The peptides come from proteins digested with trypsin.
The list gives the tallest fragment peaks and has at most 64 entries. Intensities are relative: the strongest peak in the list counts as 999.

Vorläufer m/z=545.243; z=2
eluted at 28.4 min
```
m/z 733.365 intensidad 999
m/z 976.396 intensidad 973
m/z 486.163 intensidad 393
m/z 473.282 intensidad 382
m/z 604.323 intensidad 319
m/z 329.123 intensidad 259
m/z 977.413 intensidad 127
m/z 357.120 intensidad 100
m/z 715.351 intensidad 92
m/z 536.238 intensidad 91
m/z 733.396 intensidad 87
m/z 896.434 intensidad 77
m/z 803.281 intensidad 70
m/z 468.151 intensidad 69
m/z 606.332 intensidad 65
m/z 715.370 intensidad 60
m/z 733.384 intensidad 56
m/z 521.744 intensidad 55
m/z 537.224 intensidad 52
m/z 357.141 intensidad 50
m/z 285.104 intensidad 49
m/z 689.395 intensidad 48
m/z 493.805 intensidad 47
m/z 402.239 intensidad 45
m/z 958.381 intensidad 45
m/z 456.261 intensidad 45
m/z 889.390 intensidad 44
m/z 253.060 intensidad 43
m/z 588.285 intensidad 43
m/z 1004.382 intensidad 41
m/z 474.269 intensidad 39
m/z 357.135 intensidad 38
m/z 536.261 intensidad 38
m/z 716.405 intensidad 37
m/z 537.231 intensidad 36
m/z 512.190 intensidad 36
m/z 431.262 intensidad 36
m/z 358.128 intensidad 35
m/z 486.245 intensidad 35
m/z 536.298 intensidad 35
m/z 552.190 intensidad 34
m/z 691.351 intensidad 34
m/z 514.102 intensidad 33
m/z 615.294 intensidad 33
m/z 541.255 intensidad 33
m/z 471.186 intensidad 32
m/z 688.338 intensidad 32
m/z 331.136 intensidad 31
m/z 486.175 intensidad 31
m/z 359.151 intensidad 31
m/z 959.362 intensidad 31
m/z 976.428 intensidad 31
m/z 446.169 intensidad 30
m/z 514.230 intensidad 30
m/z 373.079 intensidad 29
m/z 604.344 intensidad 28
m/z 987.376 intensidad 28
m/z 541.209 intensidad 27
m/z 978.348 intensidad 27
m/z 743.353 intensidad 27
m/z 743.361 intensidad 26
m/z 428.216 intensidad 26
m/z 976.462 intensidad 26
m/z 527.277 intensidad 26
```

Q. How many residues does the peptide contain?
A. The peptide is 8 residues long.

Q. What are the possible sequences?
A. LY[Phospho]EMANLR
Probability correct: 99%

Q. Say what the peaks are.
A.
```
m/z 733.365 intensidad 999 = y_6
m/z 976.396 intensidad 973 = y_7
m/z 486.163 intensidad 393 = b_3
m/z 473.282 intensidad 382 = y_4
m/z 604.323 intensidad 319 = y_5
m/z 329.123 intensidad 259 = a_2
m/z 977.413 intensidad 127 = ?
m/z 357.120 intensidad 100 = b_2
m/z 715.351 intensidad 92 = y_6-H2O
m/z 536.238 intensidad 91 = precursor-H2O(2+)
m/z 733.396 intensidad 87 = ?
m/z 896.434 intensidad 77 = ?
m/z 803.281 intensidad 70 = ?
m/z 468.151 intensidad 69 = b_3-H2O
m/z 606.332 intensidad 65 = ?
m/z 715.370 intensidad 60 = ?
m/z 733.384 intensidad 56 = ?
m/z 521.744 intensidad 55 = ?
m/z 537.224 intensidad 52 = ?
m/z 357.141 intensidad 50 = ?
m/z 285.104 intensidad 49 = ?
m/z 689.395 intensidad 48 = ?
m/z 493.805 intensidad 47 = ?
m/z 402.239 intensidad 45 = ?
m/z 958.381 intensidad 45 = y_7-H2O
m/z 456.261 intensidad 45 = ?
m/z 889.390 intensidad 44 = ?
m/z 253.060 intensidad 43 = ?
m/z 588.285 intensidad 43 = ?
m/z 1004.382 intensidad 41 = ?
m/z 474.269 intensidad 39 = ?
m/z 357.135 intensidad 38 = ?
m/z 536.261 intensidad 38 = ?
m/z 716.405 intensidad 37 = ?
m/z 537.231 intensidad 36 = ?
m/z 512.190 intensidad 36 = ?
m/z 431.262 intensidad 36 = ?
m/z 358.128 intensidad 35 = ?
m/z 486.245 intensidad 35 = ?
m/z 536.298 intensidad 35 = ?
m/z 552.190 intensidad 34 = ?
m/z 691.351 intensidad 34 = ?
m/z 514.102 intensidad 33 = ?
m/z 615.294 intensidad 33 = ?
m/z 541.255 intensidad 33 = ?
m/z 471.186 intensidad 32 = ?
m/z 688.338 intensidad 32 = ?
m/z 331.136 intensidad 31 = ?
m/z 486.175 intensidad 31 = ?
m/z 359.151 intensidad 31 = ?
m/z 959.362 intensidad 31 = y_7-NH3
m/z 976.428 intensidad 31 = ?
m/z 446.169 intensidad 30 = internal EMAN
m/z 514.230 intensidad 30 = ?
m/z 373.079 intensidad 29 = internal Y[Phospho]E
m/z 604.344 intensidad 28 = ?
m/z 987.376 intensidad 28 = ?
m/z 541.209 intensidad 27 = ?
m/z 978.348 intensidad 27 = ?
m/z 743.353 intensidad 27 = ?
m/z 743.361 intensidad 26 = ?
m/z 428.216 intensidad 26 = ?
m/z 976.462 intensidad 26 = ?
m/z 527.277 intensidad 26 = ?
```

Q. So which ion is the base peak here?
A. At m/z 733.365 the ion is y_6, which denotes the last 6 residues (EMANLR), charge 1+.

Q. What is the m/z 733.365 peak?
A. The ion at m/z 733.365 is y_6, corresponding to the last 6 residues (EMANLR), charge 1+.